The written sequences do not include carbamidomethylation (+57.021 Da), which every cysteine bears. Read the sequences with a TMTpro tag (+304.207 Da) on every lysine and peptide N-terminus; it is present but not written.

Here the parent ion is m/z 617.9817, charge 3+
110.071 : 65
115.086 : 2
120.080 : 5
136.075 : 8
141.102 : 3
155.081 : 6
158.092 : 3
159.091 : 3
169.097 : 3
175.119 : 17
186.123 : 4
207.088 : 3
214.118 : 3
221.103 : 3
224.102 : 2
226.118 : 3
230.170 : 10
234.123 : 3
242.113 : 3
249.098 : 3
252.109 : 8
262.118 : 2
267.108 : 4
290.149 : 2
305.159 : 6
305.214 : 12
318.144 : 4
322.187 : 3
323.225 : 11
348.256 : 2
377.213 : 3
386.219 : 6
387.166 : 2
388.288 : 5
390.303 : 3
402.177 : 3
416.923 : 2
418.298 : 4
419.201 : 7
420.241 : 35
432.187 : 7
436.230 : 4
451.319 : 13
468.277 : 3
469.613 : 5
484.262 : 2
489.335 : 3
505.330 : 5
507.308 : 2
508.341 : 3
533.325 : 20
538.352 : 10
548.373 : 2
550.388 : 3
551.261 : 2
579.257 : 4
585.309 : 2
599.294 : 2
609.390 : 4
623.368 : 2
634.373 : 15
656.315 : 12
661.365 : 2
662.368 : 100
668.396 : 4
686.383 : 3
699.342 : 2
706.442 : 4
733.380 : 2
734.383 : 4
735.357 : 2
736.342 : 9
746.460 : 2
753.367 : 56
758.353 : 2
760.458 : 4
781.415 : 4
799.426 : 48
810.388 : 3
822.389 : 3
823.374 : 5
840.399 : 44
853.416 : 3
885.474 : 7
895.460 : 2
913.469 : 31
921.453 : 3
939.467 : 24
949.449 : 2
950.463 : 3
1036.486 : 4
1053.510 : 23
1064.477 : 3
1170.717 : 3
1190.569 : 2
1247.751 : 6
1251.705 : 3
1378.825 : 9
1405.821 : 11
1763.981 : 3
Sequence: DLEHNVSPGYNFR 99%
Theoretical neutral mass: 1850.9236 Da; Matched intensity: 75%; Bond coverage: 12 of 12; Organism: Mus musculus; Observed mass: 1850.923 Da; Stretches of unproven order: none
Ions assigned:
* 110.071 = immonium H
* 120.080 = immonium F
* 136.075 = immonium Y
* 155.081 = internal PG
* 158.092 = y1-17
* 175.119 = y1
* 186.123 = internal NV-28
* 214.118 = internal NV
* 224.102 = internal SPG-18
* 234.123 = internal NF-28
* 242.113 = internal SPG
* 249.098 = internal EH-18
* 252.109 = internal HN
* 262.118 = internal NF
* 267.108 = internal EH
* 305.159 = y2-17
* 305.214 = cleaved tag
* 318.144 = internal PGY
* 322.187 = y2
* 419.201 = y3-17
* 420.241 = b1
* 432.187 = internal PGYN
* 436.230 = y3
* 505.330 = a2
* 533.325 = b2
* 579.257 = internal PGYNF
* 599.294 = y4
* 634.373 = a3
* 656.315 = y5
* 662.368 = b3
* 736.342 = y6-17
* 753.367 = y6
* 781.415 = b4-18
* 799.426 = b4
* 822.389 = y7-18
* 823.374 = y7-17
* 840.399 = y7
* 885.474 = a5
* 895.460 = b5-18
* 913.469 = b5
* 921.453 = y8-18
* 939.467 = y8
* 1036.486 = y9-17
* 1053.510 = y9
* 1190.569 = y10

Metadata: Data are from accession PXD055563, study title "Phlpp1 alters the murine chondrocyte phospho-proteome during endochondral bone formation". Organism(s): Mus musculus. Conditions of this sample: material: chondrocytes; extract: total protein (unenriched); fraction: 07. Digestion: trypsin. Measured on Orbitrap Fusion Lumos.